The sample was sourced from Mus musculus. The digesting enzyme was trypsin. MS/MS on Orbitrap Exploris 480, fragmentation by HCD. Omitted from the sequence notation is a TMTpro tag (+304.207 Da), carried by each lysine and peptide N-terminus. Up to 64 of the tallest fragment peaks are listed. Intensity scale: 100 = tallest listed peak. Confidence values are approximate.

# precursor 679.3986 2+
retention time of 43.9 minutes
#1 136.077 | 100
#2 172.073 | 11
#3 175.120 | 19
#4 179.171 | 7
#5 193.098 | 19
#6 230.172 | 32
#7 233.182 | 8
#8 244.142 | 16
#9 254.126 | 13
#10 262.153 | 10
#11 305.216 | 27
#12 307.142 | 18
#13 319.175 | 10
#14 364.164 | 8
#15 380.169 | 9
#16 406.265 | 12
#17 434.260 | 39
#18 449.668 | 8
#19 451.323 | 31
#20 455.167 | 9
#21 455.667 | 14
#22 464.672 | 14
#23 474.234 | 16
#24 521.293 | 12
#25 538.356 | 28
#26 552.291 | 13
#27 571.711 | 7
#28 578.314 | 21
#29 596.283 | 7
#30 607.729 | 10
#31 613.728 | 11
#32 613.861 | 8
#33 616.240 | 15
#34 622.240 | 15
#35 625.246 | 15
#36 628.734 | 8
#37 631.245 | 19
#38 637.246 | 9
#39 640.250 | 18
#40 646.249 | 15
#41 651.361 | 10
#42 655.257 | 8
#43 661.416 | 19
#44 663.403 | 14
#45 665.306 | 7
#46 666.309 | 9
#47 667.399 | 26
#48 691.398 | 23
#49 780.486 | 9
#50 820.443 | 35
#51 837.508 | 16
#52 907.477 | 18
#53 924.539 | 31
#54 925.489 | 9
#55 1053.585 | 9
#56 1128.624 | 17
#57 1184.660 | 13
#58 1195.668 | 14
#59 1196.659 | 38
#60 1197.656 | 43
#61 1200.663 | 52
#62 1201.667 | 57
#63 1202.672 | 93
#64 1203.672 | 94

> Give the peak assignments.
y1 +K at 451.32 | y2 +S at 538.36 | y3 +E at 667.40 | y4 +L at 780.49 | y5 +G at 837.51 | y6 +S at 924.54 | b1 +E at 434.26 | b2 +S at 521.29 | b3 +G at 578.31 | b4 +L at 691.40 | b5 +E at 820.44 | b6 +S at 907.48 | a1 at 406.27 | a4 at 663.40 | cleaved tag at 305.22

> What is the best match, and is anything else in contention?
ESGLESK
Match confidence: very strong, 99%

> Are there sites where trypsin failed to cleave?
None.

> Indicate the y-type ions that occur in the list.
y1, y2, y3, y4, y5 and y6.

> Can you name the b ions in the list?
b1, b2, b3, b4, b5 and b6.